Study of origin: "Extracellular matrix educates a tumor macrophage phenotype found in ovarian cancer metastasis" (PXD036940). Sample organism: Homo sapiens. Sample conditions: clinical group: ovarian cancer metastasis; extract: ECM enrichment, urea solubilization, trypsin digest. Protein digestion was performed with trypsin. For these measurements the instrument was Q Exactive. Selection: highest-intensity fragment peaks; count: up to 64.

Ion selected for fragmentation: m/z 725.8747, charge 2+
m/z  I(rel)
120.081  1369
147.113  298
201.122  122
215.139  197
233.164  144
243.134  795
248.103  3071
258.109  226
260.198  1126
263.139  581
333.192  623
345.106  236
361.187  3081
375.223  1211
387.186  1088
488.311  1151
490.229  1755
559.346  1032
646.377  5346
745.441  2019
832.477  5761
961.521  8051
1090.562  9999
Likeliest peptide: [Carbamyl]-GFLEESVSALDIK (confidence 85%)
Molecular formula: C64H103N15O23
Matched intensity: 97%
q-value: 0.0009
Taxon: Homo sapiens
Order not shown by the fragments: G1-F2
Fragment ions: 120.081 imm. F | 147.113 y1 | 215.139 LE-28 internal | 243.134 LE internal | 248.103 b2 | 260.198 y2 | 333.192 a3 | 361.187 b3 | 375.223 y3 | 387.186 SALD internal | 488.311 y4 | 490.229 b4 | 559.346 y5 | 646.377 y6 | 745.441 y7 | 832.477 y8 | 961.521 y9 | 1090.562 y10